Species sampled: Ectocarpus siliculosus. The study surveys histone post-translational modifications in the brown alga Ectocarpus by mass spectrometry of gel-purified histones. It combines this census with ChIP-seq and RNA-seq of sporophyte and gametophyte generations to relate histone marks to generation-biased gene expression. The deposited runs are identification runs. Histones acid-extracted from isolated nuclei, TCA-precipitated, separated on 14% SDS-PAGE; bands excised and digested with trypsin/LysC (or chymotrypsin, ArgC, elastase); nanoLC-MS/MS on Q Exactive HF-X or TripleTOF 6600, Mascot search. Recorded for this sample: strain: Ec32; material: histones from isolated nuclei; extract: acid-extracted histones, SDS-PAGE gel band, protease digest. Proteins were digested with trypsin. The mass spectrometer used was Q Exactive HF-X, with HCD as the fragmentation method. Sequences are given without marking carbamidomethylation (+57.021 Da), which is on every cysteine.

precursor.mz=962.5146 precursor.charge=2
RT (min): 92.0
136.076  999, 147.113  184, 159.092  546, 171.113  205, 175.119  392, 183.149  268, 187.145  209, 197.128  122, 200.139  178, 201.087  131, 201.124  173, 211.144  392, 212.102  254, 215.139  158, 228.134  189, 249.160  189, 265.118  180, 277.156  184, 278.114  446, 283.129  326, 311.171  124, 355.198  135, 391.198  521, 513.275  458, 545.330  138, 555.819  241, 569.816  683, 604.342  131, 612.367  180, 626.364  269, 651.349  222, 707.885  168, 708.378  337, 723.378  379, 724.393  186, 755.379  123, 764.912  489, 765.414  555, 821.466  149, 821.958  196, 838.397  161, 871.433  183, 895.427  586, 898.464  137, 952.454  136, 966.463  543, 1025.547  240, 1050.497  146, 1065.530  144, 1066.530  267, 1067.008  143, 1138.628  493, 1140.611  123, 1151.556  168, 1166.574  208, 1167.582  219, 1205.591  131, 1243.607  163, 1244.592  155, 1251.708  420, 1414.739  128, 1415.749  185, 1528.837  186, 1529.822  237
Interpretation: IPLSTVYHNLIYNLYT (90%)
Modified residues: none; Elemental formula: C92H138N20O25; Monoisotopic mass: 1923.0142 Da; Error: +0.2 ppm; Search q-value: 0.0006; Protein: ferredoxin:thioredoxin reductase (ftrB, D1J7D0); Location: 114-129; Organism: Ectocarpus siliculosus; Measured neutral mass: 1923.015 Da; Order not fixed by the main ion series: I1-P2, L3-N9, Y15-T16
Ion assignments: {"immonium Y": 136.076, "a2": 183.149, "b2": 211.144, "y2-H2O": 265.118, "y2": 283.129, "internal-IYN": 391.198, "b9++": 513.275, "b10++": 569.816, "b11++": 626.364, "b12++": 707.885, "b13++": 764.912, "b13++ M+1": 765.414, "b9": 1025.547, "b10": 1138.628, "b11": 1251.708}